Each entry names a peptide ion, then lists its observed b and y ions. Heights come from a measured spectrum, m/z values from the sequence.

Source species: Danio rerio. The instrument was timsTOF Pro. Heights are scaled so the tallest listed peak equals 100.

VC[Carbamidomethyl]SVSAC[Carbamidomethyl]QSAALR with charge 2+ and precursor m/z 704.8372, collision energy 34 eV
<pre>
1) 260.106   72 "b(2)"
2) 288.203   36 "y(2)"
3) 347.138   100 "b(3)"
4) 359.240   34 "y(3)"
5) 430.277   31 "y(4)"
6) 446.207   36 "b(4)"
7) 517.309   37 "y(5)"
8) 533.239   19 "b(5)"
9) 604.276   7 "b(6)"
10) 645.368   35 "y(6)"
11) 805.398   20 "y(7)"
12) 876.436   43 "y(8)"
13) 963.468   39 "y(9)"
14) 1062.536   23 "y(10)"
15) 1149.568   8 "y(11)"
16) 1234.555   7 "b(12)"
17) 1309.599   9 "y(12)"
</pre>

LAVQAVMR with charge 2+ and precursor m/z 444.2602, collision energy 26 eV
<pre>
1) 284.197   17 "b(3)"
2) 306.159   23 "y(2)"
3) 405.228   31 "y(3)"
4) 476.265   23 "y(4)"
5) 604.324   100 "y(5)"
6) 703.392   35 "y(6)"
7) 774.429   21 "y(7)"
</pre>

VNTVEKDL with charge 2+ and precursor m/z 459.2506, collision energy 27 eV
<pre>
1) 214.119   25 "b(2)"
2) 247.129   16 "y(2)"
3) 315.166   30 "b(3)"
4) 375.224   100 "y(3)"
5) 504.266   56 "y(4)"
6) 543.277   14 "b(5)"
7) 603.335   48 "y(5)"
8) 671.372   8 "b(6)"
9) 704.383   65 "y(6)"
10) 786.399   14 "b(7)"
11) 818.425   51 "y(7)"
</pre>

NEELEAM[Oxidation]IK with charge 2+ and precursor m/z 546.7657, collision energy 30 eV
<pre>
1) 244.093   35 "b(2)"
2) 260.197   14 "y(2)"
3) 373.135   84 "b(3)"
4) 407.232   39 "y(3)"
5) 478.269   93 "y(4)"
6) 486.219   31 "b(4)"
7) 607.312   100 "y(5)"
8) 720.396   17 "y(6)"
9) 833.335   35 "b(7)"
10) 849.439   17 "y(7)"
11) 978.481   17 "y(8)"
</pre>

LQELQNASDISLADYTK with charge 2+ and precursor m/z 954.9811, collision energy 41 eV
<pre>
1) 242.150   64 "b(2)"
2) 371.193   100 "b(3)"
3) 411.224   57 "y(3)"
4) 484.277   53 "b(4)"
5) 526.251   43 "y(4)"
6) 597.288   54 "y(5)"
7) 612.335   52 "b(5)"
8) 710.372   57 "y(6)"
9) 726.378   35 "b(6)"
10) 797.404   30 "y(7)"
11) 797.415   26 "b(7)"
12) 884.447   37 "b(8)"
13) 910.488   35 "y(8)"
14) 999.474   54 "b(9)"
15) 1025.515   30 "y(9)"
16) 1112.547   11 "y(10)"
17) 1112.558   47 "b(10)"
18) 1183.584   28 "y(11)"
19) 1425.686   11 "y(13)"
</pre>

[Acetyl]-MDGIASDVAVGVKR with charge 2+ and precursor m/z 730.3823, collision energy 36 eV
<pre>
1) 289.085   45 "b(2)"
2) 303.214   25 "y(2)"
3) 346.107   100 "b(3)"
4) 402.282   6 "y(3)"
5) 459.191   91 "b(4)"
6) 459.304   46 "y(4)"
7) 530.228   22 "b(5)"
8) 558.372   26 "y(5)"
9) 617.260   23 "b(6)"
10) 629.409   53 "y(6)"
11) 728.478   11 "y(7)"
12) 732.287   23 "b(7)"
13) 831.355   5 "b(8)"
14) 843.505   22 "y(8)"
15) 902.392   5 "b(9)"
16) 930.537   41 "y(9)"
17) 1001.574   49 "y(10)"
18) 1114.658   24 "y(11)"
19) 1171.679   27 "y(12)"
20) 1286.706   10 "y(13)"
</pre>

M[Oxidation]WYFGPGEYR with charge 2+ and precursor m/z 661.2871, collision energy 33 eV
<pre>
1) 334.122   24 "b(2)"
2) 621.299   26 "y(5)"
3) 678.321   61 "y(6)"
4) 825.389   100 "y(7)"
5) 988.452   26 "y(8)"
</pre>

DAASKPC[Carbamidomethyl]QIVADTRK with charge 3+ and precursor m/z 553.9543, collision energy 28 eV
<pre>
1) 187.071   5 "b(2)"
2) 258.108   8 "b(3)"
3) 260.148   4 "y(4)++"
4) 295.666   12 "y(5)++"
5) 303.214   5 "y(2)"
6) 345.140   16 "b(4)"
7) 345.201   9 "y(6)++"
8) 365.663   1 "b(7)++"
9) 401.743   7 "y(7)++"
10) 404.262   67 "y(3)"
11) 429.692   11 "b(8)++"
12) 465.772   5 "y(8)++"
13) 473.235   7 "b(5)"
14) 486.234   18 "b(9)++"
15) 519.289   13 "y(4)"
16) 535.769   6 "b(10)++"
17) 545.787   6 "y(9)++"
18) 571.287   5 "b(11)++"
19) 590.326   88 "y(5)"
20) 594.314   66 "y(10)++"
21) 658.361   10 "y(11)++"
22) 679.324   3 "b(13)++"
23) 689.394   100 "y(6)"
24) 701.877   37 "y(12)++"
25) 730.319   9 "b(7)"
26) 737.396   46 "y(13)++"
27) 757.375   2 "b(14)++"
28) 772.914   9 "y(14)++"
29) 802.478   5 "y(7)"
30) 858.377   20 "b(8)"
31) 930.537   7 "y(8)"
32) 971.461   15 "b(9)"
33) 1070.530   7 "b(10)"
34) 1090.567   3 "y(9)"
35) 1187.620   8 "y(10)"
36) 1256.594   2 "b(12)"
</pre>

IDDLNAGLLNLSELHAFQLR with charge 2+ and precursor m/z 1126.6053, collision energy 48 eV
<pre>
1) 229.118   25 "b(2)"
2) 288.203   56 "y(2)"
3) 344.145   71 "b(3)"
4) 416.262   64 "y(3)"
5) 457.229   45 "b(4)"
6) 563.330   100 "y(4)"
7) 571.272   74 "b(5)"
8) 634.367   87 "y(5)"
9) 642.309   30 "b(6)"
10) 699.331   79 "b(7)"
11) 771.426   64 "y(6)"
12) 812.415   42 "b(8)"
13) 884.510   53 "y(7)"
14) 925.499   31 "b(9)"
15) 1013.553   51 "y(8)"
16) 1100.585   12 "y(9)"
17) 1152.626   30 "b(11)"
18) 1327.712   13 "y(11)"
19) 1440.796   52 "y(12)"
20) 1481.785   12 "b(14)"
21) 1553.880   14 "y(13)"
</pre>

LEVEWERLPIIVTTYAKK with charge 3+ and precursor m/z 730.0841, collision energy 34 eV
<pre>
1) 243.134   52 "b(2)"
2) 509.308   25 "y(4)"
3) 567.350   83 "y(10)++"
4) 610.356   23 "y(5)"
5) 633.348   82 "b(10)++"
6) 711.404   50 "y(6)"
7) 810.472   72 "y(7)"
8) 859.504   77 "y(14)++"
9) 923.556   53 "y(8)"
10) 924.025   100 "y(15)++"
11) 973.559   37 "y(16)++"
12) 1036.640   47 "y(9)"
13) 1038.080   48 "y(17)++"
</pre>